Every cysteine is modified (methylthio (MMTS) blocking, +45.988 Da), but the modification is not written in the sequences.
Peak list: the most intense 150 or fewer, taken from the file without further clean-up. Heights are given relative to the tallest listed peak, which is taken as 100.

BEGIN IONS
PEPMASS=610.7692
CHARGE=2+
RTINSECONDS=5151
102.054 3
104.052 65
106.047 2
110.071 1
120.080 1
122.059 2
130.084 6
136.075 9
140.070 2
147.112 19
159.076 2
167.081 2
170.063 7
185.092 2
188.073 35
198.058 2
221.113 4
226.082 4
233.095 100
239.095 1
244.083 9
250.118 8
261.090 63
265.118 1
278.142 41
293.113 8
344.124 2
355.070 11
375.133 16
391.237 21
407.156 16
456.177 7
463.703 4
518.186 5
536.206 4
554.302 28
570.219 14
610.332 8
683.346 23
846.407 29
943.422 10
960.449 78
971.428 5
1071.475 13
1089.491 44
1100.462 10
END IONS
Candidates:
  MENYEYLMK (99%)
Chemical formula: C54H81N11O17S2
Calculated monoisotopic mass: 1219.5253 Da
Bond coverage: 7 of 8
Protein: ShKT domain-containing protein (HPBE_LOCUS3711, A0A183FC18)
Residues: 44-52
Species: Heligmosomoides polygyrus
Measured neutral mass: 1219.524 Da
Termini: one end was not made by the enzyme
Fragment ions: 102.054 (immonium E), 104.052 (immonium M), 130.084 (y1-17), 136.075 (immonium Y), 147.112 (y1), 233.095 (a2), 261.090 (b2), 265.118 (internal YE-28), 293.113 (internal YE), 375.133 (b3), 391.237 (y3), 407.156 (internal ENY), 456.177 (internal YEY), 554.302 (y4), 570.219 (internal NYEY), 683.346 (y5), 846.407 (y6), 943.422 (y7-17), 960.449 (y7), 1071.475 (y8-18), 1089.491 (y8)

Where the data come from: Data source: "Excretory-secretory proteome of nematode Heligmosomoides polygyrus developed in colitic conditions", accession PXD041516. Species sampled: Heligmosomoides polygyrus bakeri. The sample: material: excretory-secretory products; time: L4 stage (6 days post infection). Proteolysis was carried out with trypsin. The data come from LTQ Orbitrap Elite.